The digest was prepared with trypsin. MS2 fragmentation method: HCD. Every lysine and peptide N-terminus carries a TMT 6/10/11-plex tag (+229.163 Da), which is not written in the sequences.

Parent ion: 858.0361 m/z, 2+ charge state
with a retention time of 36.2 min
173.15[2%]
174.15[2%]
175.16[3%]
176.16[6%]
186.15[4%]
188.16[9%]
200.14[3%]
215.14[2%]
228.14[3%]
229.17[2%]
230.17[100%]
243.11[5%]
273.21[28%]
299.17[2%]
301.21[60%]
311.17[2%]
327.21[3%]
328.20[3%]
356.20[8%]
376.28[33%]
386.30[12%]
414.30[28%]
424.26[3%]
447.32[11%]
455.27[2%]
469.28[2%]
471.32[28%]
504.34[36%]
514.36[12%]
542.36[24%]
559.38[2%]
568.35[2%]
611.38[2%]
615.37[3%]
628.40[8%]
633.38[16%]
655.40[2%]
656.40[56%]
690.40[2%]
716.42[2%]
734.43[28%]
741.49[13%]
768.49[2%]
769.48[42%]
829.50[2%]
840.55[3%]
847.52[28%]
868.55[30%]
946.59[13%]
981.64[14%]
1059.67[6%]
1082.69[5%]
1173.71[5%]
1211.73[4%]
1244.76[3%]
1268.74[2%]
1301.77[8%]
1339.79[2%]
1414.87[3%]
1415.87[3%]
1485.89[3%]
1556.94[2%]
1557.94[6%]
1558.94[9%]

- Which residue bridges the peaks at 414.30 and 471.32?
  Observed 57.02, residue mass 57.02, matched to glycine (G).

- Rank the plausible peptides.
  ALGANLVLTEGAK (99%)

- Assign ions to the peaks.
  200.14 → int NL-CO
215.14 → int LT
228.14 → int NL
230.17 → intact tag
243.11 → int GAN
273.21 → a1+
299.17 → int ANL
301.21 → b1+
327.21 → int NLV
356.20 → int LGAN
376.28 → y1+
386.30 → a2+
414.30 → b2+
424.26 → y6++
447.32 → y2+
471.32 → b3+
504.34 → y3+
514.36 → a4+
542.36 → b4+
615.37 → y4-H2O+
628.40 → a5+
633.38 → y4+
656.40 → b5+
716.42 → y5-H2O+
734.43 → y5+
741.49 → a6+
769.48 → b6+
829.50 → y6-H2O+
840.55 → a7+
847.52 → y6+
868.55 → b7+
946.59 → y7+
981.64 → b8+
1059.67 → y8+
1082.69 → b9+
1173.71 → y9+
1211.73 → b10+
1244.76 → y10+
1268.74 → b11+
1301.77 → y11+
1339.79 → b12+
1414.87 → y12+
1415.87 → y12+ M+1

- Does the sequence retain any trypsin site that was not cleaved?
  Count: 0.